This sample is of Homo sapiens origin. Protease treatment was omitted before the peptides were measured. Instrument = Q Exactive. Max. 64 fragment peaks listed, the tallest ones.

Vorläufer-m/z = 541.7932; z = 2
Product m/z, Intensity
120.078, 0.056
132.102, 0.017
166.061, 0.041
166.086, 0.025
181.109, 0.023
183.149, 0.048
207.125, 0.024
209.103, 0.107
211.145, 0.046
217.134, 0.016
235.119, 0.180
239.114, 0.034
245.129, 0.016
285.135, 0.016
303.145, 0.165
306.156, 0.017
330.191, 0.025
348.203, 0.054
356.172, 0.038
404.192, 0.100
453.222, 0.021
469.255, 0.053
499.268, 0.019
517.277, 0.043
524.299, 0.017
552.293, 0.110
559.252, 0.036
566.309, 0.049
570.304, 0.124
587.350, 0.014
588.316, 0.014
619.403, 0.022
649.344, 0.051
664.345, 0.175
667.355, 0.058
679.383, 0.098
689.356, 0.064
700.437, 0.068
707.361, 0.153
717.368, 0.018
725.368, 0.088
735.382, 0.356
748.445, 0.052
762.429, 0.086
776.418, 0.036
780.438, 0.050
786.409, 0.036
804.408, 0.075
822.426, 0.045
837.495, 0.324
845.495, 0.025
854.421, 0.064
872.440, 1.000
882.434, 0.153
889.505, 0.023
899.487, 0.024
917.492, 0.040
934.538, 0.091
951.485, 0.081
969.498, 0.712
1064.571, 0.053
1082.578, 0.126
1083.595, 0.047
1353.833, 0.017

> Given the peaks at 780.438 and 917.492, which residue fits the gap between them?
Between the peaks lies a gap of 137.054, matching histidine (H), for which the residue mass is 137.059.

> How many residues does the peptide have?
It has 9 residues.

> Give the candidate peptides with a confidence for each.
IPHAFITHF
Probability: 99%
Other candidates: none close

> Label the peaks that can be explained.
120.078 (imm(F)), 166.086 (y1), 181.109 (int. HA-CO), 183.149 (a2), 207.125 (int. PH-CO), 209.103 (int. HA), 211.145 (b2), 235.119 (int. PH), 239.114 (int. TH), 285.135 (y2-H2O), 303.145 (y2), 306.156 (int. PHA), 330.191 (b3-H2O), 348.203 (b3), 356.172 (int. HAF), 404.192 (y3), 453.222 (int. PHAF), 469.255 (int. HAFI), 499.268 (y4-H2O), 517.277 (y4), 566.309 (b5), 664.345 (y5), 667.355 (int. PHAFIT), 717.368 (y6-H2O), 735.382 (y6), 762.429 (b7-H2O), 780.438 (b7), 872.440 (y7), 889.505 (a8), 899.487 (b8-H2O), 917.492 (b8), 951.485 (y8-H2O), 969.498 (y8), 1082.578 (parent)